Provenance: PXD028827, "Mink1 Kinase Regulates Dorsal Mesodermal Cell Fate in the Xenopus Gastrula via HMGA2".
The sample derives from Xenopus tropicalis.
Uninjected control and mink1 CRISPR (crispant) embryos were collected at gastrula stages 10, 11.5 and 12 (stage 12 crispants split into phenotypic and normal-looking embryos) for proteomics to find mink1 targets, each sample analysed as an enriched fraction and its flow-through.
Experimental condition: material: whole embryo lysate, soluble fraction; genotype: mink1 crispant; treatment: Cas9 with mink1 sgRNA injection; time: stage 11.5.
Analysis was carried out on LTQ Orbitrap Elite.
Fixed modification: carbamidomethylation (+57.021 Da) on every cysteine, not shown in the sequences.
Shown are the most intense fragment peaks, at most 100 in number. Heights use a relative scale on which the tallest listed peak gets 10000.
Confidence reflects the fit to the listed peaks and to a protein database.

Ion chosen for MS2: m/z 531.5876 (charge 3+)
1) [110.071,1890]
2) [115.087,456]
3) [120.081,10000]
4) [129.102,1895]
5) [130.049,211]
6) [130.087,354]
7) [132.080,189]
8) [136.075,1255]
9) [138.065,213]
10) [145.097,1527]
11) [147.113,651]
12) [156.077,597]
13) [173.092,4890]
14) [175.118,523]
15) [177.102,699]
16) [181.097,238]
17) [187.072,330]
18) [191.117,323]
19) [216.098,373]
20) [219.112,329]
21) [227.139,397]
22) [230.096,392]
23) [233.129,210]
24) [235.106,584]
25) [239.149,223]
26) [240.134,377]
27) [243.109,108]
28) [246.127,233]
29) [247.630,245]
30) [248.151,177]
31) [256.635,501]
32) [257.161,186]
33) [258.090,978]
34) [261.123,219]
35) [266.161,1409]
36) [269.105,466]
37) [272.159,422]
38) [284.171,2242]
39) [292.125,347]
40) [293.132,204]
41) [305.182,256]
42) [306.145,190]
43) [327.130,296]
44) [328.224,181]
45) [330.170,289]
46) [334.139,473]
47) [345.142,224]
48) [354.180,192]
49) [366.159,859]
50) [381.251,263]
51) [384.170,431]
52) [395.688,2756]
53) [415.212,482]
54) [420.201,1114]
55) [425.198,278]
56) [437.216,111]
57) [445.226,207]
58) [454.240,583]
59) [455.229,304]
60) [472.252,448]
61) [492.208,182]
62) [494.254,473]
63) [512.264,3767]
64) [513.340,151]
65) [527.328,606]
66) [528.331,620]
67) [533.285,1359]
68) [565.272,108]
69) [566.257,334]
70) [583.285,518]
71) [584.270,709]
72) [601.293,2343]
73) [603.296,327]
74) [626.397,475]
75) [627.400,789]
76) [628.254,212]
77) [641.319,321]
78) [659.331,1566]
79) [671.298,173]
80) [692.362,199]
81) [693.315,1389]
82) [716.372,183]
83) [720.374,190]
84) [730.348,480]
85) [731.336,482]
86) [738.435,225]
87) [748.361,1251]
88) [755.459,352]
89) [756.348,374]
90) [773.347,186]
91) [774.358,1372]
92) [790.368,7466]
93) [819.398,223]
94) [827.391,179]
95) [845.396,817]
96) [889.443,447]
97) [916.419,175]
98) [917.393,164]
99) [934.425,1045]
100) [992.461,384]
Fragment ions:
- 147.113: y1 +K
- 284.171: y2 +H
- 415.212: y3 +M
- 512.264: y4 +P
- 256.635: y4^2+
- 659.331: y5 +F
- 330.170: y5^2+
- 774.358: y6 +D
- 845.396: y7 +A
- 992.461: y8 +F
- 257.161: b2 +KQ
- 472.252: b4 +NT
- 601.293: b5 +Q[Deamidated]
- 748.361: b6 +F
- 819.398: b7 +A
- 934.425: b8 +D
- 129.102: y1-H2O
- 130.087: y1-NH3
- 266.161: y2-H2O
- 494.254: y4-H2O
- 756.348: y6-H2O
- 827.391: y7-H2O
- 239.149: b2-H2O
- 240.134: b2-NH3
- 120.081: b2-H2O^2+
- 354.180: b3-NH3
- 177.102: b3-H2O^2+
- 454.240: b4-H2O
- 583.285: b5-H2O
- 584.270: b5-NH3
- 730.348: b6-H2O
- 731.336: b6-NH3
- 916.419: b8-H2O
- 917.393: b8-NH3
- 720.374: a6
- 187.072: internal-AD
- 191.117: internal-FA-CO
- 216.098: internal-NT
- 219.112: internal-FA
- 243.109: internal-QN
- 269.105: internal-MH
- 327.130: internal-NTQ[Deamidated]-H2O
- 334.139: internal-FAD
- 345.142: internal-NTQ[Deamidated]
- 366.159: internal-PMH
- 492.208: internal-NTQ[Deamidated]F
- 110.071: immonium H
Shortlist:
1. KQNTQ[Deamidated]FADFPMHK 95%
Mods: deamidation on Q5; Formula: C71H105N19O21S; Calculated monoisotopic mass: 1591.7453 Da; Error: -2.7 ppm; Explained intensity: 54%; Cleavages seen: 10 of 12; Precursor neutral mass: 1591.741 Da; Stretches of unproven order: K1-Q2, N3-T4